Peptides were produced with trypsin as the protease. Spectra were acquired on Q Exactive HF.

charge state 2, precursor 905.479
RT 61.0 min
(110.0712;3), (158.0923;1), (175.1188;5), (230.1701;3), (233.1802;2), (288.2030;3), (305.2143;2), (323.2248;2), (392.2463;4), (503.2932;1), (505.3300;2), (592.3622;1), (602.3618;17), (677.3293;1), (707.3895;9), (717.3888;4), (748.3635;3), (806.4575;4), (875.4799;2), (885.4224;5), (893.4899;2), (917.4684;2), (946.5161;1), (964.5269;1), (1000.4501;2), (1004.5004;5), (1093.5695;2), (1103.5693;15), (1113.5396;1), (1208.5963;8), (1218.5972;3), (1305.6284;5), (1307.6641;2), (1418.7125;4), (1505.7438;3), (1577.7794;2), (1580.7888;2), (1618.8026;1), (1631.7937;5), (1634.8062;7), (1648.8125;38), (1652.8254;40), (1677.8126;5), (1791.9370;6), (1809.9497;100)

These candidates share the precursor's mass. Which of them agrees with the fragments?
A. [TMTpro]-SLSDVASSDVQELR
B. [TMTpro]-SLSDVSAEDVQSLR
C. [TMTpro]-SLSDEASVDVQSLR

Final answer: B, [TMTpro]-SLSDVSAEDVQSLR.

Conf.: 99%
Peak annotations: 175.1188 = y1, 288.2030 = y2, 503.2932 = y4, 602.3618 = y5, 717.3888 = y6, 917.4684 = y8, 1004.5004 = y9, 1103.5693 = y10, 1218.5972 = y11, 1305.6284 = y12, 1418.7125 = y13, 392.2463 = b1, 505.3300 = b2, 592.3622 = b3, 707.3895 = b4, 806.4575 = b5, 893.4899 = b6, 964.5269 = b7, 1093.5695 = b8, 1208.5963 = b9, 1307.6641 = b10, 158.0923 = y1-NH3, 875.4799 = b6-H2O, 946.5161 = b7-H2O, 1618.8026 = b13-NH3, 1809.9497 = precursor, 305.2143 = whole tag